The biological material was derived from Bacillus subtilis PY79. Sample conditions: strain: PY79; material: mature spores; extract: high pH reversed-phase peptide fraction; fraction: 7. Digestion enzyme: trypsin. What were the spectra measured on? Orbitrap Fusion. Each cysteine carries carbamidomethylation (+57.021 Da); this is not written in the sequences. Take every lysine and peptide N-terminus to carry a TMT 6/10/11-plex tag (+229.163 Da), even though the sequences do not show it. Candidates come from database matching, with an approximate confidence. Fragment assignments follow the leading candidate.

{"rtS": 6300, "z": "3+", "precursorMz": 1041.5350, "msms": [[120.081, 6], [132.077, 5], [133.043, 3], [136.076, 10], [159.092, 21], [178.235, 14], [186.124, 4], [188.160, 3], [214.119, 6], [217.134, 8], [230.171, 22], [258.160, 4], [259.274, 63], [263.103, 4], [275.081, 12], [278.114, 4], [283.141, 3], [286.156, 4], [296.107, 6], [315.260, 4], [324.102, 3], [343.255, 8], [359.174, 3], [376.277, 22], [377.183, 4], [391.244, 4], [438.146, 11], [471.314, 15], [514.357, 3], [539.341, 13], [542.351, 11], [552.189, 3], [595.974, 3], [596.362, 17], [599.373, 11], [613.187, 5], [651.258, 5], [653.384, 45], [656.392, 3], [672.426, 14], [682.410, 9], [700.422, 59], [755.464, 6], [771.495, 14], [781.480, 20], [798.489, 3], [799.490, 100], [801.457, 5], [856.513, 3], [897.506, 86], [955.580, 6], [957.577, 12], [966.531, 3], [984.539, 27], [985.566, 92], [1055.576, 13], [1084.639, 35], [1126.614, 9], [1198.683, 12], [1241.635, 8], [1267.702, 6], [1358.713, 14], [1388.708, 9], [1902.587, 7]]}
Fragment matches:
376.277	y1
539.341	y2
596.362	y3
653.384	y4
897.506	y6
984.539	y7
1055.576	y8
1126.614	y9
1241.635	y10
1388.708	y11
343.255	b1
471.314	b2
542.351	b3
599.373	b4
700.422	b5
799.490	b6
985.566	b7
1084.639	b8
1198.683	b9
1358.713	b10
966.531	y7-H2O
682.410	b5-H2O
781.480	b6-H2O
315.260	a1
514.357	a3
672.426	a5
771.495	a6
957.577	a7
186.124	int. VN-CO
214.119	int. VN
258.160	int. VW-CO
263.103	int. FD
275.081	int. NC
278.114	int. YN
286.156	int. VW
296.107	int. CY-CO
324.102	int. CY
359.174	int. PFGG
377.183	int. YNV
438.146	int. NCY
552.189	int. NCYN
120.081	Imm-F
133.043	Imm-C(cam)
136.076	Imm-Y
159.092	Imm-W
230.171	cleaved tag
Proposed sequence: LQAGTVWVNCYNVFDAASPFGGYK (prob. 99%)
Formula: C139[13C]8H214N32[15N]2O39S
Mass error: +3.0 ppm
Share of listed intensity explained: 84%
Bond coverage: 20 of 23
Protein's organism: Bacillus subtilis
Observed mass: 3121.583 Da